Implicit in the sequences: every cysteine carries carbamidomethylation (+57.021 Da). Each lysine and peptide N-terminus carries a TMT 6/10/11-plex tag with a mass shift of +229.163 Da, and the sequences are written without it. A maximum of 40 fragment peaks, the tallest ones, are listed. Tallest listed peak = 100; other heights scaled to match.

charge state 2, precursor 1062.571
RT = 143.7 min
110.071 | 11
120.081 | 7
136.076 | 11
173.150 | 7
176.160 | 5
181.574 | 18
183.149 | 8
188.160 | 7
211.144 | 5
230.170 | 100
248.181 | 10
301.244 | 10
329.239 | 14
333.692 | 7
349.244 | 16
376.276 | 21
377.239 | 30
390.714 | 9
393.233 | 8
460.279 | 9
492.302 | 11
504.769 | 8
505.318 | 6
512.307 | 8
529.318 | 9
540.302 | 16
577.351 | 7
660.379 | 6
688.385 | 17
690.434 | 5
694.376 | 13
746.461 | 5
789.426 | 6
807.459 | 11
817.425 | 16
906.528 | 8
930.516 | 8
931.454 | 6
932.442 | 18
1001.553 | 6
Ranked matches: {"VMLDELAM(ox)ETLQEK": 0.99}
Formula: C86[13C]8H160N18[15N]2O30S2
Calculated mass: 2123.1260 Da
Intensity explained: 42%
Bond coverage: 9 of 13
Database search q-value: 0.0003
Protein's organism: Mus musculus
Stretches of unproven order: L3-D4, M8-T10, L11-Q12
Ion assignments:
376.28 → y1
505.32 → y2
746.46 → y4
329.24 → b1
460.28 → b2
688.39 → b4
817.43 → b5
930.52 → b6
1001.55 → b7
301.24 → a1
230.17 → whole tag

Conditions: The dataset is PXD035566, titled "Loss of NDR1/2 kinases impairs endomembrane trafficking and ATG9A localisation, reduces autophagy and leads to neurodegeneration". The material is from Mus musculus. The sample: strain: C57BL/6J background; material: hippocampus; time: postnatal day 20; extract: total proteome (phospho-enrichment flow-through), high-pH reversed-phase fraction; tmt mix: 5 control and 5 Ndr1/2 double knockout hippocampi; fraction: high-pH fraction 4. The protease used was trypsin. Measured on Orbitrap Eclipse (HCD).